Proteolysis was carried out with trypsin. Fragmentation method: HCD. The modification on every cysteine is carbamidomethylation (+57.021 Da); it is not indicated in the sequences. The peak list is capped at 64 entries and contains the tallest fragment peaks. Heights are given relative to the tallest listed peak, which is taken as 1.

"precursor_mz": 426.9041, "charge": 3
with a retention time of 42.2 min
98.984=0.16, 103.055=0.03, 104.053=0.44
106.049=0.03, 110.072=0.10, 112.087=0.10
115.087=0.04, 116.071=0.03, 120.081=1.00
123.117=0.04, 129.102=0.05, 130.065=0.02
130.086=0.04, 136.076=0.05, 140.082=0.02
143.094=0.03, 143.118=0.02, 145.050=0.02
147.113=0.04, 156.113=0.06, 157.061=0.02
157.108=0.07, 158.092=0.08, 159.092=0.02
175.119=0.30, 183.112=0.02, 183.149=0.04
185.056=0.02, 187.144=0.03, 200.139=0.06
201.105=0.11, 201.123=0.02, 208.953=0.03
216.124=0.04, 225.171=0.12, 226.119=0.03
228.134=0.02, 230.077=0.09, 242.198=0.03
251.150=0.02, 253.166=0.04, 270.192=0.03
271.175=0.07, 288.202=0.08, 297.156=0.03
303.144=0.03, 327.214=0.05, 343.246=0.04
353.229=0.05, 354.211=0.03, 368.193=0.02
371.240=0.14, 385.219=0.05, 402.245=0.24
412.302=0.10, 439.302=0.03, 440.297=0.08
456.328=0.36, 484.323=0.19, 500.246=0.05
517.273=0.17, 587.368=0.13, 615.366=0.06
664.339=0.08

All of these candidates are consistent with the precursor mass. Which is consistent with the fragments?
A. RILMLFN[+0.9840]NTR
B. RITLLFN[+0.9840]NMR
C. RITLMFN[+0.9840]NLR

The peptide is RITLMFN[+0.9840]NLR (C). Matched b and y fragment ions: 2 for A, 4 for B and 9 for C.

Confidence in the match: 99%
Identified fragments: [(104.053, "immonium M"), (112.087, "immonium R-NH3"), (120.081, "immonium F"), (157.108, "y1-H2O"), (158.092, "y1-NH3"), (175.119, "y1"), (200.139, "int(NL-CO)"), (228.134, "int(NL)"), (230.077, "int(N[+0.9840]N)"), (242.198, "a2"), (253.166, "b2-NH3"), (270.192, "b2"), (271.175, "y2-NH3"), (288.202, "y2"), (343.246, "a3"), (353.229, "b3-H2O"), (354.211, "b3-NH3"), (371.240, "b3"), (385.219, "y3-NH3"), (402.245, "y3"), (456.328, "a4"), (484.323, "b4"), (500.246, "y4-NH3"), (517.273, "y4"), (587.368, "a5"), (615.366, "b5"), (664.339, "y5")]